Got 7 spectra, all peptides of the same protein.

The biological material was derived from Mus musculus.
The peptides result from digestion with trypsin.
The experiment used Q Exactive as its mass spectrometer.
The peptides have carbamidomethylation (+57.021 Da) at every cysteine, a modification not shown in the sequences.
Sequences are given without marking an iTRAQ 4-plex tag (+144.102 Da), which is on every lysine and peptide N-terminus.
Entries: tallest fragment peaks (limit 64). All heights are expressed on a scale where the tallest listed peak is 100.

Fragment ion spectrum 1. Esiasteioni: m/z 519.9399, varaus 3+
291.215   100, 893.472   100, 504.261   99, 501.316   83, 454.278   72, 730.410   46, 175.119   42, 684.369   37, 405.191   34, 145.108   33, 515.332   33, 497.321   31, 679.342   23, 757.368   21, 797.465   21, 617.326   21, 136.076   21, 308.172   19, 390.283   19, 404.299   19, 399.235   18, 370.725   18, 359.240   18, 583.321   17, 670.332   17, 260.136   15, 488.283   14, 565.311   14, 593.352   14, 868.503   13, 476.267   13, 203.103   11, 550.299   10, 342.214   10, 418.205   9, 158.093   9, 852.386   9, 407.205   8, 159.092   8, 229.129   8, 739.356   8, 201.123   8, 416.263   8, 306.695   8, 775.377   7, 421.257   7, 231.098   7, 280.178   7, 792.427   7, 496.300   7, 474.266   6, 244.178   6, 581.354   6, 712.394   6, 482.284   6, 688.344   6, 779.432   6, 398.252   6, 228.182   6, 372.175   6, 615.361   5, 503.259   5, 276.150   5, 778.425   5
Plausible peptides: {"MEVPSSVTEYK": 0.99}
Fragment matches: y1 = 291.22; y2 = 454.28; y3 = 583.32; y4 = 684.37; b1 = 276.15; b2 = 405.19; b3 = 504.26; b5 = 688.34; b6 = 775.38; y3-H2O = 565.31; b5-H2O = 670.33; b6-H2O = 757.37; a3 = 476.27; Y immonium = 136.08; cleaved tag = 145.11

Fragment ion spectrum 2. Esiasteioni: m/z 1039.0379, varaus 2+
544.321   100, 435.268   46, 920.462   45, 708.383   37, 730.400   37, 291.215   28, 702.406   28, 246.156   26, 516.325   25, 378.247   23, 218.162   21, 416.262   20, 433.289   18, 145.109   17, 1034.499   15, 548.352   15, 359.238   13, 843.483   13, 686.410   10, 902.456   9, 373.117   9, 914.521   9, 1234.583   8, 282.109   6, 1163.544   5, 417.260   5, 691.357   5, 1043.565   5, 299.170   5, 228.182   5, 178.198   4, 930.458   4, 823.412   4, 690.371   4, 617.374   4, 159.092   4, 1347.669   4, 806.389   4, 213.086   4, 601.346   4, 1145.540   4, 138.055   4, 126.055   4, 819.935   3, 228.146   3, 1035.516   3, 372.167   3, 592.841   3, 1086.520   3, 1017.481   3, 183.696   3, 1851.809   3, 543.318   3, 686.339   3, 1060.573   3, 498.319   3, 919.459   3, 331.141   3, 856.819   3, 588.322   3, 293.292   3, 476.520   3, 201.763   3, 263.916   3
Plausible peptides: {"TLGQWIAENPDCLGSK": 0.99}
Fragment matches: y1 = 291.22; y2 = 378.25; y3 = 435.27; y4 = 548.35; y5 = 708.38; y6 = 823.41; y7 = 920.46; y8 = 1034.50; y9 = 1163.54; y10 = 1234.58; y11 = 1347.67; b1 = 246.16; b2 = 359.24; b3 = 416.26; b4 = 544.32; b5 = 730.40; b6 = 843.48; b7 = 914.52; b8 = 1043.57; y3-H2O = 417.26; y5-H2O = 690.37; y5-NH3 = 691.36; y6-NH3 = 806.39; y7-H2O = 902.46; y8-NH3 = 1017.48; y9-H2O = 1145.54; a1 = 218.16; a4 = 516.33; a5 = 702.41; int PD = 213.09; int LGQ = 299.17; int CLG = 331.14; int GQW = 372.17; int PDC = 373.12; W immonium = 159.09; cleaved tag = 145.11

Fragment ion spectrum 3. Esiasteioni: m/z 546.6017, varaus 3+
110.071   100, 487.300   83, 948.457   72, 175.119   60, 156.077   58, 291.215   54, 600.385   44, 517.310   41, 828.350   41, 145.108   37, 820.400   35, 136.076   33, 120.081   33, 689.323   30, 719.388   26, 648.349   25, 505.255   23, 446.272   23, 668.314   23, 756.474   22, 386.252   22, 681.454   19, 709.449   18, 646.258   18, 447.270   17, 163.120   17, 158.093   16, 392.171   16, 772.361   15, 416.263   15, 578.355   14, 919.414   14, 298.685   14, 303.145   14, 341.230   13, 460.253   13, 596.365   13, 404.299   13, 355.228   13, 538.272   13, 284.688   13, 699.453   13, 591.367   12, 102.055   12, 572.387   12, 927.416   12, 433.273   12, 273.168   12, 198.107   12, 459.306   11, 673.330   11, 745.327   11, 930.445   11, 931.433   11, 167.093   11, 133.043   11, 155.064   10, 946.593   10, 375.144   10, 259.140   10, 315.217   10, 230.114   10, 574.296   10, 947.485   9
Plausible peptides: {"ESVGGDTEAMASALR": 0.99}
Fragment matches: y1 = 175.12; y4 = 446.27; y5 = 517.31; y6 = 648.35; y7 = 719.39; b3 = 460.25; b5 = 574.30; b6 = 689.32; b8 = 919.41; y1-NH3 = 158.09; y3-H2O = 341.23; b7-H2O = 772.36; E immonium = 102.06; cleaved tag = 145.11

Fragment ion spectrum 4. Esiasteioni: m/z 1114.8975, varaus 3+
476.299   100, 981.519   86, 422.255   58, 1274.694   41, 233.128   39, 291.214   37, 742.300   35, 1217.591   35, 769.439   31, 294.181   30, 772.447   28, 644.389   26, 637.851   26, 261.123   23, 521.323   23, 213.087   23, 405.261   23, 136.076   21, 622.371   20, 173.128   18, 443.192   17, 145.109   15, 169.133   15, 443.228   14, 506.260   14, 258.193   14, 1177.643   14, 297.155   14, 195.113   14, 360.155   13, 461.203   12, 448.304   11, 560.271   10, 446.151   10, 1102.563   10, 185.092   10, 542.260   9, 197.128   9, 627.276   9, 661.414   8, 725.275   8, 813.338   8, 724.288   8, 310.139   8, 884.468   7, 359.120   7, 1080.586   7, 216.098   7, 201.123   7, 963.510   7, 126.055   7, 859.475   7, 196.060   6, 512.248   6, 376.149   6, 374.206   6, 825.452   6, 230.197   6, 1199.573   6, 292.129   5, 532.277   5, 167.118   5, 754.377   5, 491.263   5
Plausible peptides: {"LFAPAQSQDDPYLSIYDPPVPDFTVMK": 0.99}
Fragment matches: y1 = 291.21; y2 = 422.26; y3 = 521.32; y4 = 622.37; y5 = 769.44; y6 = 884.47; y7 = 981.52; y7++ = 491.26; y8 = 1080.59; y9 = 1177.64; y10 = 1274.69; y10++ = 637.85; b1 = 258.19; b2 = 405.26; b3 = 476.30; b5 = 644.39; b6 = 772.45; b7 = 859.48; b9 = 1102.56; b10 = 1217.59; y7-H2O = 963.51; b10-H2O = 1199.57; a1 = 230.20; a3 = 448.30; int PP-CO = 167.12; int PV-CO = 169.13; int LS-CO = 173.13; int DP-CO = 185.09; int PP = 195.11; int PV = 197.13; int LS = 201.12; int DP = 213.09; int QS = 216.10; int PY-CO = 233.13; int PY = 261.12; int PPV = 294.18; int PAQ = 297.16; int DPP = 310.14; int QDD = 359.12; int PDF = 360.16; int PYL = 374.21; int DPY = 376.15; int SQDD = 446.15; int PDFT = 461.20; int PPVPD = 506.26; int PAQSQ = 512.25; int PDFTV = 560.27; int PAQSQD = 627.28; Y immonium = 136.08; cleaved tag = 145.11

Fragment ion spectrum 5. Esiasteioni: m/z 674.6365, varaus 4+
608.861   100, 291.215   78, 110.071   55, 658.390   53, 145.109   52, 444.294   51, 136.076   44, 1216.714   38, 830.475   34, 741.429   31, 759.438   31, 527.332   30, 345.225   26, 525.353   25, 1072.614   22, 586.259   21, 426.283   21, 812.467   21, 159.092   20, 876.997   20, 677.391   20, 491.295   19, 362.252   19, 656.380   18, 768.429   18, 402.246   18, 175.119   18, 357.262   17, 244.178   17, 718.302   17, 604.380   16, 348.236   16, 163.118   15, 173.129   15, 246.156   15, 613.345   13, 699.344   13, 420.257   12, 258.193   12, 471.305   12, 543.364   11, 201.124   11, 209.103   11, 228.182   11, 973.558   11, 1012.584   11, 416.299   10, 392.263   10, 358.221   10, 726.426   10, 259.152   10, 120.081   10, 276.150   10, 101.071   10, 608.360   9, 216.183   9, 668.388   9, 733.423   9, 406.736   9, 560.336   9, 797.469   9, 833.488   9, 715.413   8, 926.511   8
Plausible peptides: {"VLSVDTALSIQAHPNKELAEK": 0.99}
Fragment matches: y1 = 291.22; y2 = 420.26; y3 = 491.30; y4 = 604.38; y5 = 733.42; y7++ = 560.34; y8 = 1216.71; y8++ = 608.86; y9++ = 677.39; y12++ = 833.49; y13++ = 877.00; b1 = 244.18; b2 = 357.26; b3 = 444.29; b4 = 543.36; b5 = 658.39; b6 = 759.44; b7 = 830.48; y2-H2O = 402.25; y5-H2O = 715.41; y9-H2O++ = 668.39; y11-NH3++ = 768.43; b3-H2O = 426.28; b4-H2O = 525.35; b6-H2O = 741.43; b7-H2O = 812.47; b9-H2O = 1012.58; b16-NH3++ = 973.56; a1 = 216.18; a3 = 416.30; int LS-CO = 173.13; int LS = 201.12; int AH = 209.10; int PNKE = 613.35; int PNKEL = 726.43; int PNKELA = 797.47; Q immonium = 101.07; H immonium = 110.07; cleaved tag = 145.11

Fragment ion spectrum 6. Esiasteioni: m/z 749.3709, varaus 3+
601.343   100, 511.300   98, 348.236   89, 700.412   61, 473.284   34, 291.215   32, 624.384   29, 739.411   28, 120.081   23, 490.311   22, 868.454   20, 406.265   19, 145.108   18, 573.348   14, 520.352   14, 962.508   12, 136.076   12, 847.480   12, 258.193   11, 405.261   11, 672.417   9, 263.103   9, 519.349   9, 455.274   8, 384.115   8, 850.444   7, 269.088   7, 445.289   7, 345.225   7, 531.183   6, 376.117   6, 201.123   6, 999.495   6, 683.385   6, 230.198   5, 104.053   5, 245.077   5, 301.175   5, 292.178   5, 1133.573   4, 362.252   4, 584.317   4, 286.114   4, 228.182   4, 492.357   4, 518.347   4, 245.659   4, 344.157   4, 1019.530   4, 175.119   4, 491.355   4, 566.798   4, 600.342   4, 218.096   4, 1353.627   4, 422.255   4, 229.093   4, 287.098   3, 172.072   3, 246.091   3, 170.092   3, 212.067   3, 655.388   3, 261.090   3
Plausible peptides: {"ISQQVFDGNNMEDIYGK": 0.99}
Fragment matches: y1 = 291.22; y2 = 348.24; y3 = 511.30; y4 = 624.38; y5 = 739.41; y6 = 868.45; y7 = 999.50; b1 = 258.19; b2 = 345.23; b3 = 473.28; b4 = 601.34; b5 = 700.41; b6 = 847.48; b7 = 962.51; b8 = 1019.53; b9 = 1133.57; y6-H2O = 850.44; b3-H2O = 455.27; b4-NH3 = 584.32; b5-NH3 = 683.39; a1 = 230.20; a3 = 445.29; a4 = 573.35; a5 = 672.42; int GN = 172.07; int NM-CO = 218.10; int NN = 229.09; int ED = 245.08; int NM = 246.09; int ME = 261.09; int FD = 263.10; int GNN = 286.11; int DGN = 287.10; int SQQ = 344.16; int MED = 376.12; M immonium = 104.05; F immonium = 120.08; Y immonium = 136.08; cleaved tag = 145.11

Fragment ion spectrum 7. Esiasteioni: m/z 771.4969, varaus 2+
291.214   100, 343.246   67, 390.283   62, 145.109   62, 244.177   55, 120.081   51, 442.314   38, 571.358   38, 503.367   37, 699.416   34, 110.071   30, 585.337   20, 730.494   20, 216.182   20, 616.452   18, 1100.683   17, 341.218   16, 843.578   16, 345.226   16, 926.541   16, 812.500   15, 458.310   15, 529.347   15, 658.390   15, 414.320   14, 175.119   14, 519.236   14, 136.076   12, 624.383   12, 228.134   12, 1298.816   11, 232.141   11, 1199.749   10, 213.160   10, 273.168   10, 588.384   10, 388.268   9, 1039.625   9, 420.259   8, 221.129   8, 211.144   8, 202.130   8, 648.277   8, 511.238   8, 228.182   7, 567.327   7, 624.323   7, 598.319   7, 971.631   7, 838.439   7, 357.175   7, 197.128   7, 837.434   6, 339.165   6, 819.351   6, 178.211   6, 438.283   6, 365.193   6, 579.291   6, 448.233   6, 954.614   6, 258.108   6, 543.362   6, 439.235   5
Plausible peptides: {"VVVEQLNLLVK": 0.99}
Fragment matches: y1 = 291.21; y2 = 390.28; y3 = 503.37; y4 = 616.45; y5 = 730.49; y6 = 843.58; y7 = 971.63; y8 = 1100.68; y9 = 1199.75; y10 = 1298.82; b1 = 244.18; b2 = 343.25; b3 = 442.31; b4 = 571.36; b5 = 699.42; b6 = 812.50; b7 = 926.54; b8 = 1039.63; y7-NH3 = 954.61; a1 = 216.18; a3 = 414.32; a4 = 543.36; int LV = 213.16; int LN = 228.13; int EQ = 258.11; int VEQ-H2O = 339.17; int LNL = 341.22; int VEQ = 357.18; cleaved tag = 145.11

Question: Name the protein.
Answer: Mannose-6-phosphate isomerase (Mpi, Q924M7).

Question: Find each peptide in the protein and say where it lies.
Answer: TLGQWIAENPDCLGSK (70-85), VLSVDTALSIQAHPNKELAEK (100-120), ESVGGDTEAMASALR (181-195), VVVEQLNLLVK (208-218), ISQQVFDGNNMEDIYGK (220-236), LFAPAQSQDDPYLSIYDPPVPDFTVMK (323-349), MEVPSSVTEYK (350-360).

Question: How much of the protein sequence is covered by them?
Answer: 118 of 423 residues (28%).